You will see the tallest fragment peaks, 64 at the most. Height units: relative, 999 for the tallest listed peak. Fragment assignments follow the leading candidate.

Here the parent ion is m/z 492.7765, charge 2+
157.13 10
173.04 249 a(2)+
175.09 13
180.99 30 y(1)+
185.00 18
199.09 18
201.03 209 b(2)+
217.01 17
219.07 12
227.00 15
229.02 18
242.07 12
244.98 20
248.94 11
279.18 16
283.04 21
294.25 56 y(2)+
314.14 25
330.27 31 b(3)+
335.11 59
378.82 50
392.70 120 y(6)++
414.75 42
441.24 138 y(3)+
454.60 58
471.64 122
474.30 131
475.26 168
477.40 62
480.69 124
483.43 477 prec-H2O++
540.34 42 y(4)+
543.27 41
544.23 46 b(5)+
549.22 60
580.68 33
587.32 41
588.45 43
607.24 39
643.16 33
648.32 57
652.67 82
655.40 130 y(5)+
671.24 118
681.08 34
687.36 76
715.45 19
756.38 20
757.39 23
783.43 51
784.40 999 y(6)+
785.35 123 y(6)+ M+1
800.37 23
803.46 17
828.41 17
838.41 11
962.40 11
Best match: TVEDVFLR(+6)
Estimated confidence: 0.99
Modifications: a heavy SILAC label on R8; Calculated mass: 983.5383 Da; Explained intensity: 58%; Protein: Small ribosomal subunit protein uS3m (MRPS24, Q96EL2); Residues: 86-93; Precursor neutral mass: 983.538 Da

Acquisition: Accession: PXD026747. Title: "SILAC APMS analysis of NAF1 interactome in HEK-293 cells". Sample from Homo sapiens. Experimental condition: strain: Flp-In T-REx 293; material: cells; time: 3 h induction. Protease used: trypsin. Source instrument: LTQ Orbitrap Elite. MS2 resolution: low (0.5 m/z tolerance).